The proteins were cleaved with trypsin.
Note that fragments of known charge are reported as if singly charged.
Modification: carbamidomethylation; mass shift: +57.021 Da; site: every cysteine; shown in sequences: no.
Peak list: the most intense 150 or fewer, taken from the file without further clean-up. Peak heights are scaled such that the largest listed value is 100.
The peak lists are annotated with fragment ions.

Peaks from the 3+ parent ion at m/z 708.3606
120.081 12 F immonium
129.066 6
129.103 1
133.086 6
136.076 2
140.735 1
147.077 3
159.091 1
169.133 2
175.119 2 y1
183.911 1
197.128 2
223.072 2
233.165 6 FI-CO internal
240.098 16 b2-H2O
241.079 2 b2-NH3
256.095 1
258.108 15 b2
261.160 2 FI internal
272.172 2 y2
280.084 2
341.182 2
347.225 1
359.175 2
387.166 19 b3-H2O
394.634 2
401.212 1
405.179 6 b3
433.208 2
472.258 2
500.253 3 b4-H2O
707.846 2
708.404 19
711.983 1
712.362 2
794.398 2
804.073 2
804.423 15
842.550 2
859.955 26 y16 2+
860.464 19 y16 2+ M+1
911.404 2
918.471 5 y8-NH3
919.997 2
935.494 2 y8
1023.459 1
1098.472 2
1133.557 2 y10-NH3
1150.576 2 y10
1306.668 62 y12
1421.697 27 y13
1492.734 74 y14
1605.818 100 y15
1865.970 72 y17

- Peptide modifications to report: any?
  No, none to report.

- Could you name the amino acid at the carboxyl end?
  R (arginine).

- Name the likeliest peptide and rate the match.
  EQFILADGVSQSMAAFRPR
Confidence: confident

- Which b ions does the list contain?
  b2 and b3.